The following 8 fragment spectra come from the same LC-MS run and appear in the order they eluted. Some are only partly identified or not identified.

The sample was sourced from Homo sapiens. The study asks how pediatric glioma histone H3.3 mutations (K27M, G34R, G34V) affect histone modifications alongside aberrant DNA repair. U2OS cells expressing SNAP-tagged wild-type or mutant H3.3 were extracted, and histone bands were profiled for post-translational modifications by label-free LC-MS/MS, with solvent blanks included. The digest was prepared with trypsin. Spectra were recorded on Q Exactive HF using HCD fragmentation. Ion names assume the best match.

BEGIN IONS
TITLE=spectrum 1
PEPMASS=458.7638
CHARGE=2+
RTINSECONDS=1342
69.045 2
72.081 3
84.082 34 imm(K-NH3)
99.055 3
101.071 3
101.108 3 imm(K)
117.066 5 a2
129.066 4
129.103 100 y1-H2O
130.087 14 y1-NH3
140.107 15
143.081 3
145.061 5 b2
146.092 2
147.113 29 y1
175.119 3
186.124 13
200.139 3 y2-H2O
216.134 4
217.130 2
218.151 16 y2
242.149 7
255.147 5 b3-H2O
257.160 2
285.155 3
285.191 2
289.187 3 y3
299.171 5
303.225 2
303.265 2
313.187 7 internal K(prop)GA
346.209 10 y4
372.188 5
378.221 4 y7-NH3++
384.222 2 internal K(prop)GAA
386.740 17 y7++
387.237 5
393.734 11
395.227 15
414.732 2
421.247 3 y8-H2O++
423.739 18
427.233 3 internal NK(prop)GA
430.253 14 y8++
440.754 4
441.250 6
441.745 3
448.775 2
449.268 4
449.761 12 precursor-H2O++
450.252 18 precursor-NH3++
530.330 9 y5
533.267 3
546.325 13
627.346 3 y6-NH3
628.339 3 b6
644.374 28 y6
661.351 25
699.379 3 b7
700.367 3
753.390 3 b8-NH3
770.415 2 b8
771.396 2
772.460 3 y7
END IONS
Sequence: GSKNK(prop)GAAK - 90%
Order not fixed by the main ion series: none

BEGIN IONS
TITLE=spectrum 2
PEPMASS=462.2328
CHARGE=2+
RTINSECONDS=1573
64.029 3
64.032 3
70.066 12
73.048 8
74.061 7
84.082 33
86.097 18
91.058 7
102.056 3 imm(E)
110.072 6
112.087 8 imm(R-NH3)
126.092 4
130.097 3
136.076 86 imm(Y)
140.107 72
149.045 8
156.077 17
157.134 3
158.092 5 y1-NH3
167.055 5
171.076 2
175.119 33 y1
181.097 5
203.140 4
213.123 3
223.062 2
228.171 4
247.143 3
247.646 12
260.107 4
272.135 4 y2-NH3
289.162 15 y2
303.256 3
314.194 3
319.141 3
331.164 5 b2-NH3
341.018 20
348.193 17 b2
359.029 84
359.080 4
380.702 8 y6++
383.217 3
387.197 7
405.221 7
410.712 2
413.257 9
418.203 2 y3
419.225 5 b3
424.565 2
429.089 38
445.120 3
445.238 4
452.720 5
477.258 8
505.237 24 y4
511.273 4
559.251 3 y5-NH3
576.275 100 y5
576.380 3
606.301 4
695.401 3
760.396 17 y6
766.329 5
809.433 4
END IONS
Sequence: YK(prop)ASENR - 90%
Order not fixed by the main ion series: none

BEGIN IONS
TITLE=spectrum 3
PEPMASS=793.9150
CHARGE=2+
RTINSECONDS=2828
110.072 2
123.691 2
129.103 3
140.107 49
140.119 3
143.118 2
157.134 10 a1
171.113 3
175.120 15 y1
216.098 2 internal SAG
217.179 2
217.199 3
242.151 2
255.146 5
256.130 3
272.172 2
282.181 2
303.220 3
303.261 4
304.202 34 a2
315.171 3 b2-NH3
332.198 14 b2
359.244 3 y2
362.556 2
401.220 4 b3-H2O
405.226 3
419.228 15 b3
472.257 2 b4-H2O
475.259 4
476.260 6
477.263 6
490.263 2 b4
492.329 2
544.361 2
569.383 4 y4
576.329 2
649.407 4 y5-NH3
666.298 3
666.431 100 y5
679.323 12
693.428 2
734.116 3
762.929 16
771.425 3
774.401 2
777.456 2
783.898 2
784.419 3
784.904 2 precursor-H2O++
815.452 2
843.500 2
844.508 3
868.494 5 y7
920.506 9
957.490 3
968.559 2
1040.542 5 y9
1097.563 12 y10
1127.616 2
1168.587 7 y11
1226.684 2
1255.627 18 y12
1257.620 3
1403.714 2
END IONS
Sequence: K(prop)FSAGGDSDPPLK(prop)R - 90%
Order not fixed by the main ion series: K1-F2, G6-D7, S8-D9, P11-L12

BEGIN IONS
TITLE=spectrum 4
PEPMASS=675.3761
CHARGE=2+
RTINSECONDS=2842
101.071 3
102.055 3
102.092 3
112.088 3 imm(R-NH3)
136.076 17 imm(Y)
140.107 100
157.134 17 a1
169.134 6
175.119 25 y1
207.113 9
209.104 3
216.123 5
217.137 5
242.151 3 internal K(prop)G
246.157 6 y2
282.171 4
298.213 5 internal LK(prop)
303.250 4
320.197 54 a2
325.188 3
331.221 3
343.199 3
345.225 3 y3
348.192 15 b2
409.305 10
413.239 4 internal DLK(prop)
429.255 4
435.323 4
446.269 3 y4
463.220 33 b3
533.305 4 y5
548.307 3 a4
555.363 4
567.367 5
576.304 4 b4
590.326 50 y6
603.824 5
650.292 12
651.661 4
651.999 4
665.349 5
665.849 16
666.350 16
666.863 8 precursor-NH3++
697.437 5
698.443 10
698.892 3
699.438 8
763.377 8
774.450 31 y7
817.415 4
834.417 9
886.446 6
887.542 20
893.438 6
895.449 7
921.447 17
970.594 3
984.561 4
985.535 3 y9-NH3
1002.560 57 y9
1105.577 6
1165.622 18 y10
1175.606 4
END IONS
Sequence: K(prop)YDLK(prop)GSTVAR - 90%
Order not fixed by the main ion series: none

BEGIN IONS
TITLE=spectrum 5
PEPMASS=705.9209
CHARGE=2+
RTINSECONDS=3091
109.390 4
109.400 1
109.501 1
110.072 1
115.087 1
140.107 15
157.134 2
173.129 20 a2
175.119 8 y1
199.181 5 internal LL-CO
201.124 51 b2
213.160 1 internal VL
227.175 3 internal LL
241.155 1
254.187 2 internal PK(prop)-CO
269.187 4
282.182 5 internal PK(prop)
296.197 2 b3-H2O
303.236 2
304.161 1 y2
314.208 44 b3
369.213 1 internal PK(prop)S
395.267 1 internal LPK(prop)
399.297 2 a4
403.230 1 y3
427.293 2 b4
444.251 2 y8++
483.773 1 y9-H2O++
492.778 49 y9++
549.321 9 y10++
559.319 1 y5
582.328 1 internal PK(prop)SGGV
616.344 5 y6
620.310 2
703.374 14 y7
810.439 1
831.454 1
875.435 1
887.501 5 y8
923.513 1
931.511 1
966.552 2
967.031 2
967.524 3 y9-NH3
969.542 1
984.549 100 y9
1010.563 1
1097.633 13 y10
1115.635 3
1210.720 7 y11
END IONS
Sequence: TVLLPK(prop)SGGVVER - 90%
Order not fixed by the main ion series: T1-V2, G9-V10

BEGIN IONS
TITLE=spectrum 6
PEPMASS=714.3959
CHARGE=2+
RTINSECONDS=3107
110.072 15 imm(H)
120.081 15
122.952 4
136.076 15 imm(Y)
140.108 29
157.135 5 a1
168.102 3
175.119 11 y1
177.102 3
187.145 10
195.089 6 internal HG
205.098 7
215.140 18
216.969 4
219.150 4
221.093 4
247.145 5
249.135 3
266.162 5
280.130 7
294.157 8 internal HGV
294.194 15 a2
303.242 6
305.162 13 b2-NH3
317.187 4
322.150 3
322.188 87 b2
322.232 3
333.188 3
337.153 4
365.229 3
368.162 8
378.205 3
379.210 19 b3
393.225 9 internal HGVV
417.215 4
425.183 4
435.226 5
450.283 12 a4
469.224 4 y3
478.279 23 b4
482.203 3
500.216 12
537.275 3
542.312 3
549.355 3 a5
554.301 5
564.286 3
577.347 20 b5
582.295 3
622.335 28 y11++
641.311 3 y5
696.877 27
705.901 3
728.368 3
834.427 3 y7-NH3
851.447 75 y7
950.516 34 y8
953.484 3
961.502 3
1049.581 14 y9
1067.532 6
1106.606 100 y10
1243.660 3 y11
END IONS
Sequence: K(prop)HGVVPLATYMR - 90%
Order not fixed by the main ion series: P6-L7, A8-T9, Y10-M11

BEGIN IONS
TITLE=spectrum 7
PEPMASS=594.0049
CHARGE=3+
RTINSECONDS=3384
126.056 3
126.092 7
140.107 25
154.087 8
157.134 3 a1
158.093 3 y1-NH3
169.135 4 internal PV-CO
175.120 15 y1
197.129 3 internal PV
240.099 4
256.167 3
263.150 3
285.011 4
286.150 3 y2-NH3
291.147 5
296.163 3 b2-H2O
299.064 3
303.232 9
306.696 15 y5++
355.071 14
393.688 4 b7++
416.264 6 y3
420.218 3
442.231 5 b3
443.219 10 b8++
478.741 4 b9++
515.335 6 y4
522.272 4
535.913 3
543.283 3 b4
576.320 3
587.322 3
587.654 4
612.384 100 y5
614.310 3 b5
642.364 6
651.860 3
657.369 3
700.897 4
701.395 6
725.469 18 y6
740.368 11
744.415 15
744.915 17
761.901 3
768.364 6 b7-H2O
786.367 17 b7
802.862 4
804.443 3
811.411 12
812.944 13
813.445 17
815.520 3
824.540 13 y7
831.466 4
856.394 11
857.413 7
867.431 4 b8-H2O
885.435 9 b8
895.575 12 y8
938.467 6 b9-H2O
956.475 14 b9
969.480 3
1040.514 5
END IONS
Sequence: (prop)-KEQTADGVAVIPVLQR - 75%; K(prop)EQTADGVAVIPVLQR - 15%
These differ only in where the modification sits.

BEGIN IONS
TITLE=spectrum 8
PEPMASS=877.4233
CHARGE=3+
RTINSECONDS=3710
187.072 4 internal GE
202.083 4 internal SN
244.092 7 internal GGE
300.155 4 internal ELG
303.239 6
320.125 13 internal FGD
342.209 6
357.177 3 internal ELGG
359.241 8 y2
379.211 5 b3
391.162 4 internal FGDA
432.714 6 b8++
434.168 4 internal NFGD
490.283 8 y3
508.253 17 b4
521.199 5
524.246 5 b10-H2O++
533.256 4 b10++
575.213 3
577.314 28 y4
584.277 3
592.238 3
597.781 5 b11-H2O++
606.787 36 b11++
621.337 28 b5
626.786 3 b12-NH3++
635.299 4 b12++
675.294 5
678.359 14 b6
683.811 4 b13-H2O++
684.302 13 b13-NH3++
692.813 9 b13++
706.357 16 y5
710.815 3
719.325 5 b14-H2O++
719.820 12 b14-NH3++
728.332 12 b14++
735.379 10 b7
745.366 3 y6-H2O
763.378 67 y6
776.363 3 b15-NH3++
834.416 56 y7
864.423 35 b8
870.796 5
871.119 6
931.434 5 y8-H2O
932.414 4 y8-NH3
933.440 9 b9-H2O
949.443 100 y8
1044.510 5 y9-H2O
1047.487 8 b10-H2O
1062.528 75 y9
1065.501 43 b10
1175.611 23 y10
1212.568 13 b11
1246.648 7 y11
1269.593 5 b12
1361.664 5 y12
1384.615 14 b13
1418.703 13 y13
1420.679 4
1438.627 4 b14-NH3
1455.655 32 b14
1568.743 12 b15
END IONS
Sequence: HGK(prop)ELGGESNFGDALLDAGESMK(prop)R - 90%
Order not fixed by the main ion series: H1-K3, S9-N10, K23-R24